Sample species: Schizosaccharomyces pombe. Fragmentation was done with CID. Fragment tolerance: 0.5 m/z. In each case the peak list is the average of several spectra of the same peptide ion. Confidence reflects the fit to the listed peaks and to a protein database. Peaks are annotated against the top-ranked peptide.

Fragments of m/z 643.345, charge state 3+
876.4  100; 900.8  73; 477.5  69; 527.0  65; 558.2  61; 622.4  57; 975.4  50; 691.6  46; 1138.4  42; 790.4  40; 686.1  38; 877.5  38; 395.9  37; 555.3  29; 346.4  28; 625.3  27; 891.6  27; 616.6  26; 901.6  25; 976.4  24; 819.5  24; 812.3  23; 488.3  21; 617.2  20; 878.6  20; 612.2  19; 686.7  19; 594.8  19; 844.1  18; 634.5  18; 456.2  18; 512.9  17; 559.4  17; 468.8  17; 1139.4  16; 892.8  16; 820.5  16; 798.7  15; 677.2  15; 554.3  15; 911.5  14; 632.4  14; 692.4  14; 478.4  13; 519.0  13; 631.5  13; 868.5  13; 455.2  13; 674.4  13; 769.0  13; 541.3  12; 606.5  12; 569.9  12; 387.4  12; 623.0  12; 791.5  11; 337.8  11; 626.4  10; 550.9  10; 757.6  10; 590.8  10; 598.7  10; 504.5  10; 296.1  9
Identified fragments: [(346.4, "b6++"), (395.9, "b7++"), (455.2, "b4"), (477.5, "b8++"), (488.3, "y8++"), (527.0, "b9++"), (554.3, "b5"), (555.3, "b10++"), (558.2, "y4"), (569.9, "y9++"), (612.2, "b11++"), (674.4, "b6-NH3"), (686.1, "b12++"), (691.6, "b6"), (692.4, "b6 iso1"), (790.4, "b7"), (791.5, "b7 iso1"), (798.7, "b14++"), (819.5, "y6"), (820.5, "y6 iso1"), (844.1, "y14++"), (876.4, "y7"), (877.5, "y7 iso1"), (891.6, "b15++"), (900.8, "y15++"), (975.4, "y8"), (976.4, "y8 iso1"), (1138.4, "y9"), (1139.4, "y9 iso1")]
Rank 1: KLNVVHVYVGNM(ox)PQWK (very strong)
Mods: oxidation on M12 | Molecular formula: C89H138N24O22S | Protein: Thioredoxin domain-containing protein C21C3.12c (SPBC21C3.12c, Q9P7L1) | Residues: 58-73 | Order taken from the database: N3-V4, P13-Q14